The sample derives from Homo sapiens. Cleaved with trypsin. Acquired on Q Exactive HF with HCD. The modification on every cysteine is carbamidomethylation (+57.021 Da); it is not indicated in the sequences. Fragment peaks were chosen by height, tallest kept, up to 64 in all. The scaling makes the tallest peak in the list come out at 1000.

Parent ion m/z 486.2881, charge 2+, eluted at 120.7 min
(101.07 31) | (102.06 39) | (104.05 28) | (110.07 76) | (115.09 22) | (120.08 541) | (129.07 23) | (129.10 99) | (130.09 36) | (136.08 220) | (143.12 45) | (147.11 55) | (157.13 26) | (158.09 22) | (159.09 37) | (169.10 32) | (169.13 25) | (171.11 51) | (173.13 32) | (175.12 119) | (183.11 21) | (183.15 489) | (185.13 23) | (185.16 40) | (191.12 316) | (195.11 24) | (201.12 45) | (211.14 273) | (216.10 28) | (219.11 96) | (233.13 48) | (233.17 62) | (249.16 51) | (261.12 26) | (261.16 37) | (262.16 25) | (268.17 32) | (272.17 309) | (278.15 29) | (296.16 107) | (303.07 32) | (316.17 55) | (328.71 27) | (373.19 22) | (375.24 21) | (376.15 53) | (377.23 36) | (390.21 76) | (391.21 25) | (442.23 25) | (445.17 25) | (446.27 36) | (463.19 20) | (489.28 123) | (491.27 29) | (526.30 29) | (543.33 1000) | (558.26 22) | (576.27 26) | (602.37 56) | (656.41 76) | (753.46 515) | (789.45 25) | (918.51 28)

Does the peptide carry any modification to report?
No, nothing to report.

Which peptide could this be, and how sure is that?
AFPLPALSR
Est. probability: 99%

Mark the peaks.
m/z 120.08: imm. F
m/z 157.13: internal-AL-28
m/z 158.09: y1-17
m/z 169.10: internal-PA
m/z 173.13: internal-LS-28
m/z 175.12: y1
m/z 183.11: internal-LS-18
m/z 183.15: internal-PL-28
m/z 185.13: internal-AL
m/z 191.12: a2
m/z 201.12: internal-LS
m/z 211.14: internal-PL
m/z 219.11: b2
m/z 272.17: y5^2
m/z 316.17: b3
m/z 328.71: y6^2
m/z 375.24: y3
m/z 377.23: y7^2
m/z 446.27: y4
m/z 526.30: b5
m/z 543.33: y5
m/z 656.41: y6
m/z 753.46: y7

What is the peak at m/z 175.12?
The ion y1 gives the peak at m/z 175.12; it corresponds to the last residue (R), charge 1+.

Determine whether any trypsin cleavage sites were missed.
No missed cleavages.

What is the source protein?
YjeF N-terminal domain-containing protein 3 (YJEFN3, A6XGL0), residues 107 to 115.

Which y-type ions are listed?
y1, y3, y4, y5, y6 and y7.